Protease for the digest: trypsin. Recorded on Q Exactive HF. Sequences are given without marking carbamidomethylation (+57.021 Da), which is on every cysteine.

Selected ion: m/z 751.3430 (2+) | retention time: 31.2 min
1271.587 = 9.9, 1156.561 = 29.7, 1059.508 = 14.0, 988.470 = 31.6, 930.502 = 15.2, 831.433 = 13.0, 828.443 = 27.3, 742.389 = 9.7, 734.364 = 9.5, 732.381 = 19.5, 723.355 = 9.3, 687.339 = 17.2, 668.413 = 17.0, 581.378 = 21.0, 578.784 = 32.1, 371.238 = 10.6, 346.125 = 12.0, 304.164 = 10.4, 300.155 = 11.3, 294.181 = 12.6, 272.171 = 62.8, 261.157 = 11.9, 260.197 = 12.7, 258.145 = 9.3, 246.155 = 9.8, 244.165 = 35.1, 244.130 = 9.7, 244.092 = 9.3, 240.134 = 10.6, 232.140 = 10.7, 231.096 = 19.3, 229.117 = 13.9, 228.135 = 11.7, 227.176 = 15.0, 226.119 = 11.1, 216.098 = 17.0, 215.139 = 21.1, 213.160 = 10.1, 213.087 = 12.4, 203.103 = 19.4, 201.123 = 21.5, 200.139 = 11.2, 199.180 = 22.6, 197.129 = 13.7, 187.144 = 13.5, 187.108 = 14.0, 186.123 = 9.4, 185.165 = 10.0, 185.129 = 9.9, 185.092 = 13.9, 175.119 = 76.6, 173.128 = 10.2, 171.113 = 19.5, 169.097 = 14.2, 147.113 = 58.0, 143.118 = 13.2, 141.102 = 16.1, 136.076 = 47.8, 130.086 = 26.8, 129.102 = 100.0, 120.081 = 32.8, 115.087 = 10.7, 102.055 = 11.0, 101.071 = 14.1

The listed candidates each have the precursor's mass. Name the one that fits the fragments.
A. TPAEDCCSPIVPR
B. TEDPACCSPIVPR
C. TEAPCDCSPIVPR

Answer: B

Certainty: very strong, 99%
Fragment ions: 102.055: immonium E; 175.119: y1; 203.103: a2; 213.087: b2-H2O; 231.096: b2; 272.171: y2; 346.125: b3; 371.238: y3; 578.784: y10++; 581.378: y5; 668.413: y6; 828.443: y7; 988.470: y8; 1059.508: y9; 1156.561: y10; 1271.587: y11